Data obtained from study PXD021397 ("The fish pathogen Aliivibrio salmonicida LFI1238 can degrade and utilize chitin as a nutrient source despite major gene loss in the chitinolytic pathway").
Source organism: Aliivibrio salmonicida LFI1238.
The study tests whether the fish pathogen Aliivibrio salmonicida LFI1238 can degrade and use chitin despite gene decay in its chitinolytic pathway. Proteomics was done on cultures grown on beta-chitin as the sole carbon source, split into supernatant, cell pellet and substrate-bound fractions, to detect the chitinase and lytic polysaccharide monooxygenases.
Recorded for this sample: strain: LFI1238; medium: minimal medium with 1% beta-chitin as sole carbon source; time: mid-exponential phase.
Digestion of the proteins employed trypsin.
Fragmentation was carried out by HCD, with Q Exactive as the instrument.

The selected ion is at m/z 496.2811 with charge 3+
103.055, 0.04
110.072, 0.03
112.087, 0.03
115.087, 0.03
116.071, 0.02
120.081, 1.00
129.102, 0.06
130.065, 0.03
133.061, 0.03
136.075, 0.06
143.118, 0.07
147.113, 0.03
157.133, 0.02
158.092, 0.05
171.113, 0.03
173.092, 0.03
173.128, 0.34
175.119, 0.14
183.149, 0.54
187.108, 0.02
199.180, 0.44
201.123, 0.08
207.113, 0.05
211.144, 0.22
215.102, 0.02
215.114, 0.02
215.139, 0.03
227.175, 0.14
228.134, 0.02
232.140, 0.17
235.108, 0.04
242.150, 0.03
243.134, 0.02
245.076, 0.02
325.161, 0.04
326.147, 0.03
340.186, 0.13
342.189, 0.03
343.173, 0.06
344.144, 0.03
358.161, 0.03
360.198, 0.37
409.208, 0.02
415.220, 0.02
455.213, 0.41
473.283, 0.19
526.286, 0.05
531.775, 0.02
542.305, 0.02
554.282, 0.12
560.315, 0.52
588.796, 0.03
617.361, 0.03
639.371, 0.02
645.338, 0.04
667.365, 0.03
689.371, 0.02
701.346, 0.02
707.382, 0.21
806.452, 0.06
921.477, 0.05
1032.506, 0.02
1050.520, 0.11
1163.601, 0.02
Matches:
#1 LLPIEDVFSIQGR (99%)
Calculated mass: 1485.8191 Da
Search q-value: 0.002
Source protein: Elongation factor Tu (tuf, B6ENS0)
Taxon: Aliivibrio salmonicida
Measured neutral mass: 1485.821 Da
Specificity: one end was not made by the enzyme
Order not shown by the fragments: none
Peak identities: 112.087 Imm-R-NH3; 120.081 Imm-F; 158.092 y_1-NH3+; 173.128 int. SI-CO; 175.119 y_1+; 183.149 int. LP-CO; 187.108 int. DV-CO; 199.180 a_2+; 201.123 int. SI; 207.113 int. FS-CO; 211.144 int. LP; 215.102 int. DV; 215.114 y_2-NH3+; 215.139 int. IE-CO; 227.175 b_2+; 232.140 y_2+; 235.108 int. FS; 242.150 int. IQ; 243.134 int. IE; 245.076 int. ED; 340.186 int. PIE; 342.189 y_3-H2O+; 343.173 y_3-NH3+; 344.144 int. EDV; 358.161 int. IED; 360.198 y_3+; 455.213 int. PIED; 473.283 y_4+; 542.305 y_5-H2O+; 554.282 int. PIEDV; 560.315 y_5+; 689.371 y_6-H2O+; 701.346 int. PIEDVF; 707.382 y_6+; 806.452 y_7+; 921.477 y_8+; 1032.506 y_9-H2O+; 1050.520 y_9+; 1163.601 y_10+